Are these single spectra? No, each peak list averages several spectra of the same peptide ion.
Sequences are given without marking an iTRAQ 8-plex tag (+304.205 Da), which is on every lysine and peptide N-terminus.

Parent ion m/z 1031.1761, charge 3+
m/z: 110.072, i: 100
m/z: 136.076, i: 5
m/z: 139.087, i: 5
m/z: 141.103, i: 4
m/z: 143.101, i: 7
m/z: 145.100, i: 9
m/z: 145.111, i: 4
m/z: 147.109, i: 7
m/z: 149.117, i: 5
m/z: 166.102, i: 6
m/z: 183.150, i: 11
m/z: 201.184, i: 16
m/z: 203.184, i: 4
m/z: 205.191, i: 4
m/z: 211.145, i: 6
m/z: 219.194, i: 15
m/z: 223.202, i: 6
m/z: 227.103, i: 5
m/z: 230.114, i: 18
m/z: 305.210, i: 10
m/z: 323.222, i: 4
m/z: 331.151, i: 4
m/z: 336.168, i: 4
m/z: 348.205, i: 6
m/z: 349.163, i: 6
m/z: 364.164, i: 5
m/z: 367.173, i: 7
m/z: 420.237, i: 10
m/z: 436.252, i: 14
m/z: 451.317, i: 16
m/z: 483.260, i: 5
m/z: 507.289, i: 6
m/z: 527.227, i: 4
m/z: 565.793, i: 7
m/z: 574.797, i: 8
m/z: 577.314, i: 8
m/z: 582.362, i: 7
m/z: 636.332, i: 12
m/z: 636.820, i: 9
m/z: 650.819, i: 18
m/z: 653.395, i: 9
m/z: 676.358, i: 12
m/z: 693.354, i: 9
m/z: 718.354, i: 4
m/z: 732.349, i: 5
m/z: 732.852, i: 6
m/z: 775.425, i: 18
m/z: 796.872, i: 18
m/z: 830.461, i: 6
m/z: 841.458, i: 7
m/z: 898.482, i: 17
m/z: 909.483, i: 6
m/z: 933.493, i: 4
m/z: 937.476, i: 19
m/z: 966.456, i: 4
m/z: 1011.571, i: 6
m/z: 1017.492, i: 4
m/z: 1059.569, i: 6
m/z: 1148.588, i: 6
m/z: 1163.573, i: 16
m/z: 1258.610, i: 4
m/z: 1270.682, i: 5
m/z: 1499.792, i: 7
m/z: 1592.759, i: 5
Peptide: MAEGPFPEHYEPIETPLGTNPLHPN [0.99]
Modifications: only the fixed ones; Chemical formula: C133[13C]7H207N34[15N]O42S; Share of listed intensity explained: 58%; Cleavages seen: 14 of 24; Order taken from the database: P5-F6, P7-E8, P12-E14, P16-N20, P21-L22, P24-N25
Identified fragments:
110.072 imm. H
136.076 imm. Y
183.150 internal PI-CO
211.145 internal PI
227.103 internal PE
230.114 y2
305.210 whole tag
348.205 internal PLH
349.163 y3-H2O
364.164 internal PEH
367.173 y3
436.252 b1
483.260 internal PLGTN
507.289 b2
527.227 internal PEHY
577.314 y5
636.332 b3
636.820 y12-NH3(2+)
650.819 b9(2+)
693.354 b4
732.349 b10(2+)
732.852 b10(2+) 13C
796.872 b11(2+)
909.483 a6
937.476 b6
966.456 b14(2+)
1059.569 y10
1163.573 b8
1499.792 y14
1592.759 b11

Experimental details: organism=Escherichia coli. The experiment used HCD for fragmentation.